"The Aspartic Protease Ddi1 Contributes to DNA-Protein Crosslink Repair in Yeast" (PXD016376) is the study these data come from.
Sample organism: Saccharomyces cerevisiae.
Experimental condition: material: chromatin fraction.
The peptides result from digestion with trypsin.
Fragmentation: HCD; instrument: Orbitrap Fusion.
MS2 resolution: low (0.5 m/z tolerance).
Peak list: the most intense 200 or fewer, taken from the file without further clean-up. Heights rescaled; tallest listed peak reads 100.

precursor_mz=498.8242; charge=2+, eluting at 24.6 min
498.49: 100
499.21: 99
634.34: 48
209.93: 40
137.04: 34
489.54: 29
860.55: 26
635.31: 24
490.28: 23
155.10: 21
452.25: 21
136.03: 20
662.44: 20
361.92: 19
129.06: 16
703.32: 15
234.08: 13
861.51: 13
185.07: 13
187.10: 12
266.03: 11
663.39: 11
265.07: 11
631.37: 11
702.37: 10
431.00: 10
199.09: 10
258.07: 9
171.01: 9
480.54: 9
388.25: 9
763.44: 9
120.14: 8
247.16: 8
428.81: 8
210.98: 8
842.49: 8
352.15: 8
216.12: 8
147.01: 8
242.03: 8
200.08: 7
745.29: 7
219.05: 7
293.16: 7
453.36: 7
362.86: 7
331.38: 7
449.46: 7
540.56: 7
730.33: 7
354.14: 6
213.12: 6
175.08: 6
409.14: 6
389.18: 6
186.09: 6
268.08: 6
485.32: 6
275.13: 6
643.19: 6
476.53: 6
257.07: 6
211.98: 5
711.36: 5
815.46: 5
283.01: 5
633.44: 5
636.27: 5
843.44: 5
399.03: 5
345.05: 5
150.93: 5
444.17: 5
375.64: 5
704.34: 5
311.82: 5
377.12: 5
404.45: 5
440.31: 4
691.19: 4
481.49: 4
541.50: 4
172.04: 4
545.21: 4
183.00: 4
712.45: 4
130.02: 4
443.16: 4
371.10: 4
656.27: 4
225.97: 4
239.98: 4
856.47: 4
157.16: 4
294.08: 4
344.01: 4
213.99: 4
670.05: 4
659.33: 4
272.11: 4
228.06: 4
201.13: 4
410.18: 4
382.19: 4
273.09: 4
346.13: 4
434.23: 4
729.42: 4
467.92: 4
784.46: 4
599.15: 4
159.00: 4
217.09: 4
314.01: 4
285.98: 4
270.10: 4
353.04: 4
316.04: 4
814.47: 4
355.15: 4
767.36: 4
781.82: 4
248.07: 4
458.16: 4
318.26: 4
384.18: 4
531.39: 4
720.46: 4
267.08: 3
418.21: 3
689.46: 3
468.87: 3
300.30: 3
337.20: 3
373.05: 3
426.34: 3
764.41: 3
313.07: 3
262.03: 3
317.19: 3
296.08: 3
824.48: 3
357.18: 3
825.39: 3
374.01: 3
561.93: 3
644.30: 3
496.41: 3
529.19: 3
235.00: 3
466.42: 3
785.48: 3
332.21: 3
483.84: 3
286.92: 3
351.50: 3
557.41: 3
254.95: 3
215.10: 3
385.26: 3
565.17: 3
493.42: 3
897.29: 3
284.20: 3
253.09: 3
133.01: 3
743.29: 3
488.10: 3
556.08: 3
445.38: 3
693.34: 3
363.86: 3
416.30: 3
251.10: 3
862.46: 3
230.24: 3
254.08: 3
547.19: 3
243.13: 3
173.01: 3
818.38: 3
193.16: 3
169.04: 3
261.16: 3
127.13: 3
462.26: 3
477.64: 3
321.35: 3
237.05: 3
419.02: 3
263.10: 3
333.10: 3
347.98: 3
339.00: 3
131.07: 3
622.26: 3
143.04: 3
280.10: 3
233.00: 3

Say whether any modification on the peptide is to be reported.
Yes (a heavy SILAC label on K1 and a heavy SILAC label on K9).

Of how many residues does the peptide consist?
Number of residues: 9.

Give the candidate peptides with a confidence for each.
K(+8.01)PTPLPSLK(+8.01)
P(correct): 99%

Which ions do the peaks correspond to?
137.04 y1-H2O+
155.10 y1+
216.12 b2-H2O+
234.08 b2+
318.26 b3-NH3+
337.20 y3-H2O+
452.25 y4+
453.36 y4+ M+1
489.54 parent-H2O++
662.44 y6+
663.39 y6+ M+1
711.36 b7-H2O+
729.42 b7+
763.44 y7+
764.41 y7+ M+1
824.48 b8-H2O+
842.49 b8+
860.55 y8+
861.51 y8+ M+1

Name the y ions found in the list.
y1, y4, y6, y7 and y8.

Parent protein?
Protein SCP160 (SCP160, P06105), residues 48 to 56.

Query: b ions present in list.
b2, b7 and b8.